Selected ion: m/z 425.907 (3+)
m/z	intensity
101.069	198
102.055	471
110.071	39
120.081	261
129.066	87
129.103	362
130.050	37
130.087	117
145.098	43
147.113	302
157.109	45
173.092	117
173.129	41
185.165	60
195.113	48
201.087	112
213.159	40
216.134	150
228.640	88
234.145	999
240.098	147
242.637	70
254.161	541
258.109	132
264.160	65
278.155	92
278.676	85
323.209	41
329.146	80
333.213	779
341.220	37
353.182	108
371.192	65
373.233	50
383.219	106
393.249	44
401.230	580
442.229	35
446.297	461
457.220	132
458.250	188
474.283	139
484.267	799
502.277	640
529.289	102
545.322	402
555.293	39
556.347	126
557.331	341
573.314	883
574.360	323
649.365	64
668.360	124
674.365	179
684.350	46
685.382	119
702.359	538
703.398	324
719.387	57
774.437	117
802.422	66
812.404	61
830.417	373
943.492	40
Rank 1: RPFTAEQIVSK (99%)
Chemical formula: C57H94N16O17; Intensity explained: 89%; Bond coverage: 9 of 10; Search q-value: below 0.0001; Taxon: Sordaria macrospora; Order taken from the database: R1-P2
Ion assignments: 102.055 [imm. E], 120.081 [imm. F], 129.103 [y1-18], 130.087 [y1-17], 145.098 [internal TA-28], 147.113 [y1], 173.092 [internal TA], 185.165 [internal IV-28], 201.087 [internal AE], 213.159 [internal IV], 216.134 [y2-18], 234.145 [y2], 240.098 [internal EQ-18], 242.637 [b4-18^2], 254.161 [b2], 258.109 [internal EQ], 278.155 [b5-18^2], 278.676 [y5-18^2], 329.146 [internal AEQ], 333.213 [y3], 341.220 [internal QIV], 353.182 [internal EQI-18], 371.192 [internal EQI], 373.233 [a3], 383.219 [b3-18], 401.230 [b3], 442.229 [internal AEQI], 446.297 [y4], 474.283 [a4], 484.267 [b4-18], 502.277 [b4], 545.322 [a5], 556.347 [y5-18], 557.331 [y5-17], 573.314 [b5], 574.360 [y5], 674.365 [a6], 684.350 [b6-18], 685.382 [y6-18], 702.359 [b6], 703.398 [y6], 774.437 [y7], 802.422 [a7], 812.404 [b7-18], 830.417 [b7], 943.492 [b8]

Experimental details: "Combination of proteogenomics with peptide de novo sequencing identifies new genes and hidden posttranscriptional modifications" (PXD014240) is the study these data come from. Source organism: Sordaria macrospora. Sample conditions: strain: R19027 (wild type); genotype: wild type; genome: PRJNA391581; material: mycelium; time: 7 days; medium: BMM liquid medium; method: trypsin digestion, pH 8. Proteins were subjected to digestion with trypsin.